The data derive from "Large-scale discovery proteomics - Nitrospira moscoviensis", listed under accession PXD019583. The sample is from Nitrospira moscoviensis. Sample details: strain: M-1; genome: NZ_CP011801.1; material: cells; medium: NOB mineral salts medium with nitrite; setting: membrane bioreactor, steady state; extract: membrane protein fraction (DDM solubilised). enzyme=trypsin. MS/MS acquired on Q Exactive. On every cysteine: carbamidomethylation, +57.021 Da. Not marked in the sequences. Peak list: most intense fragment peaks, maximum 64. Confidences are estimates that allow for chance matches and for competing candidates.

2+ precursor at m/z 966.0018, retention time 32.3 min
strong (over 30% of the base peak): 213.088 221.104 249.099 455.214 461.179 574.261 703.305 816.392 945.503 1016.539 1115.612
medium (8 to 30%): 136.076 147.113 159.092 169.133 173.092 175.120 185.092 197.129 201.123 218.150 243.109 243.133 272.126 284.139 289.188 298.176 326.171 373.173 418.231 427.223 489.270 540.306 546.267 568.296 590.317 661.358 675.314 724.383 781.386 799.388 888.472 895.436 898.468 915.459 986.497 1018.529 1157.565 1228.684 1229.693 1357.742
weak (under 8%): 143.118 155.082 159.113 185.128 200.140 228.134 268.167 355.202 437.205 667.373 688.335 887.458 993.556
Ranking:
* (pyro)-QHPDLELVAGNIATAEAAK | 0.99
Mods: cyclisation to pyroglutamate on the N-terminus | Protein match: Inosine-5'-monophosphate dehydrogenase (guaB, A0A0K2G9X3) | Protein positions: 266-284 | Stretches of unproven order: Q1-H2, P3-D4, G10-N11
Interpreted peaks:
147.113 y1
155.082 int(AT-H2O)
173.092 int(AT)
185.092 int(PD-CO)
185.128 int(IA)
200.140 y2-H2O
201.123 y2-NH3
213.088 int(PD)
218.150 y2
221.104 a2
228.134 int(NI)
243.109 int(AGN)
243.133 int(LE)
249.099 b2
272.126 int(AEA)
289.188 y3
326.171 int(PDL)
373.173 int(ATAE)
418.231 y4
455.214 int(PDLE)
461.179 b4
489.270 y5
546.267 a5
568.296 int(PDLEL)
574.261 b5
590.317 y6
661.358 y7
675.314 a6
703.305 b6
816.392 b7
915.459 b8
945.503 y10
986.497 b9
1016.539 y11
1115.612 y12
1157.565 b11
1228.684 y13
1229.693 y13 M+1
1357.742 y14